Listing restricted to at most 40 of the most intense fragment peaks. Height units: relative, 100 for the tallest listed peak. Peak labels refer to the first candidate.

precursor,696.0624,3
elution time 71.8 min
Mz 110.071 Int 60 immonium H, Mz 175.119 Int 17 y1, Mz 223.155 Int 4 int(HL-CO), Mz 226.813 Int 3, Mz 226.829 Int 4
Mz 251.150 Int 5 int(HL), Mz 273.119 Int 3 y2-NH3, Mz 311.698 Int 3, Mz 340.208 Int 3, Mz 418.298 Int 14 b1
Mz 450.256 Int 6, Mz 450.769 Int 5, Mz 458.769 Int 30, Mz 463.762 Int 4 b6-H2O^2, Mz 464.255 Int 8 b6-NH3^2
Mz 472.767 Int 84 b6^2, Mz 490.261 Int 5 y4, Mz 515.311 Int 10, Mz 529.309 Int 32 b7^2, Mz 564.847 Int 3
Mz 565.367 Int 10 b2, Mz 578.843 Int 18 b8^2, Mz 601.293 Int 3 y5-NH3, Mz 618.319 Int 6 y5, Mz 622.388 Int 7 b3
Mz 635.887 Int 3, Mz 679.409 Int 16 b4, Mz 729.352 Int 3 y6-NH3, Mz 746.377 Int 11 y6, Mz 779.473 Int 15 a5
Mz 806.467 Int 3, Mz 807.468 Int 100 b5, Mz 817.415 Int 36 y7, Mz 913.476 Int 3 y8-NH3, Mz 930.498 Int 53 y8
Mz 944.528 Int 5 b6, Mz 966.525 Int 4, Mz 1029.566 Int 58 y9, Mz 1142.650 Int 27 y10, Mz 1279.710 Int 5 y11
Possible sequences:
#1 [TMTpro]-LFGGQHLVIAQQSLDR: 99%
Modified residues: a TMTpro tag on the N-terminus | Elemental formula: C87[13C]7H153N25[15N]2O26 | Monoisotopic mass: 2085.1656 Da | Error: -0.1 ppm | Share of listed intensity explained: 89% | Backbone bonds with an ion: 13 of 15 | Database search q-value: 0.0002 | Stretches of unproven order: S13-D15

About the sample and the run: Proteins were subjected to digestion with trypsin. The instrument was Orbitrap Fusion Lumos.